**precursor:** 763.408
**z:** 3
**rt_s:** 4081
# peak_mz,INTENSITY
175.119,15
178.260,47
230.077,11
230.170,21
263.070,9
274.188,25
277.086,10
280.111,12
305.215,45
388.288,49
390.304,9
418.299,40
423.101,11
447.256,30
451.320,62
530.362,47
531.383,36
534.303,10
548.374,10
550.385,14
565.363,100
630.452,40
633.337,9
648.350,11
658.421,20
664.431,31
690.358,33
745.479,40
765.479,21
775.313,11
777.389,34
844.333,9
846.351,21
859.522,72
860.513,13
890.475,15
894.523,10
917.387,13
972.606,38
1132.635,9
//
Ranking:
* [TMTpro]-ILVDNLC[Carbamidomethyl]DM[Oxidation]ETVNK[TMTpro] (confidence 0.99)
Explained intensity: 56% | Taxon: Mus musculus | Residues whose order the peaks leave open: D8-M9
Assigned peaks: 565.363: y2, 859.522: b5, 451.320: y1, 305.215: intact tag, 745.479: b4, 630.452: b3, 418.299: b1, 972.606: b6, 531.383: b2, 664.431: y3, 765.479: y4, 423.101: int(C[Carbamidomethyl]DM[Oxidation]), 230.077: int(DN), 277.086: int(M[Oxidation]E), 894.523: y5, 1132.635: b7, 390.304: a1, 263.070: int(DM[Oxidation])

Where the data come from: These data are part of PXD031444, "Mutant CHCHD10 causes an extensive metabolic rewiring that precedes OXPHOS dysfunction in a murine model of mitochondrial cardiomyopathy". The sample material stems from Mus musculus. Recorded for this sample: material: heart. Protease for the digest: trypsin. Note that the data were acquired on Orbitrap Fusion Lumos with HCD fragmentation.